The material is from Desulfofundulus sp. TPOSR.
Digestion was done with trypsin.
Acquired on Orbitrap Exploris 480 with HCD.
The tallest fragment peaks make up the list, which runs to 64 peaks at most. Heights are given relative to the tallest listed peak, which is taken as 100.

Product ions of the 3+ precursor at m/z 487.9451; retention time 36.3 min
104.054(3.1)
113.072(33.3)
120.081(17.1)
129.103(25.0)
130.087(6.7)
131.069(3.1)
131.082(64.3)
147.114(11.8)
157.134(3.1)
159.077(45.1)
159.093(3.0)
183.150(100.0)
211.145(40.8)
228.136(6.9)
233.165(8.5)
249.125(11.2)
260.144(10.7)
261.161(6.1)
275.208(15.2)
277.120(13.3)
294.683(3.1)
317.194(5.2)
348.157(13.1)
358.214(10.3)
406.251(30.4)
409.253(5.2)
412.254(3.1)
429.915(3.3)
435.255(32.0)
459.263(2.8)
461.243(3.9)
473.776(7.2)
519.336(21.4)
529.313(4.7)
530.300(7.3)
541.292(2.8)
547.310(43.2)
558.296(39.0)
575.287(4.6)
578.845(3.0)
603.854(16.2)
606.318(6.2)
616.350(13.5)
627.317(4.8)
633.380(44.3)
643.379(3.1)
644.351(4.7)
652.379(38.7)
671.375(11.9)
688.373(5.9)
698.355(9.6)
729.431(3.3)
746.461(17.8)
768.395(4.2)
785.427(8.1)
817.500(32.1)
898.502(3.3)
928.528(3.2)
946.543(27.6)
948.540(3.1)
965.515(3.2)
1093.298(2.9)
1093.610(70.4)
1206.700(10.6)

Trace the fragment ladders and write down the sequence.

Taking the precursor at m/z 487.9451 with its charge of 3+, we get a neutral mass of 1460.813 Da.

Stepping through the y ions from the C-terminus, beginning from water plus a proton (19.018):
y1 147.114: +128.096 = K
y2 275.208: +128.094 = K
y3 406.251: +131.043 = M
y4 519.336: +113.085 = L/I
y5 633.380: +114.044 = N
y6 746.461: +113.081 = L/I
y7 817.500: +71.039 = A
y8 946.543: +129.043 = E
y9 1093.610: +147.067 = F
y10 1206.700: +113.090 = L/I
Whole peptide (MH+) minus the last y ion: 255.12 = a gap, not read here

The steps fix [255.12 Da]LFEALNLMKK, where a mass stands for residues that they leave open. Any L could be I.

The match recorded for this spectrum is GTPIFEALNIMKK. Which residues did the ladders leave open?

Gap 255.12 -> GTP (255.122)
Whole peptide: calculated 1460.806 Da, measured 1460.813.

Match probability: 0.99
Assigned peaks: y1 = 147.114; y2 = 275.208; y3 = 406.251; y4 = 519.336; y5 = 633.380; y5(2+) = 317.194; y6 = 746.461; y7 = 817.500; y7(2+) = 409.253; y8 = 946.543; y8(2+) = 473.776; y9 = 1093.610; y9(2+) = 547.310; y10 = 1206.700; y10(2+) = 603.854; y11(2+) = 652.379; y11(3+) = 435.255; b2 = 159.077; y1-18 = 129.103; y1-17 = 130.087; y5-17 = 616.350; y6-17 = 729.431; y8-18 = 928.528; y11-18(2+) = 643.379; b6-18 = 627.317; b7-18 = 698.355; a2 = 131.082; a3 = 228.136; int(PI-28) = 183.150; int(PI) = 211.145; int(IF-28) = 233.165; int(FE-28) = 249.125; int(MK) = 260.144; int(IF) = 261.161; int(FE) = 277.120; int(FEA) = 348.157; int(PIF) = 358.214; int(TPIF) = 459.263; int(IFEA) = 461.243; int(PIFEA) = 558.296; imm M = 104.054; imm F = 120.081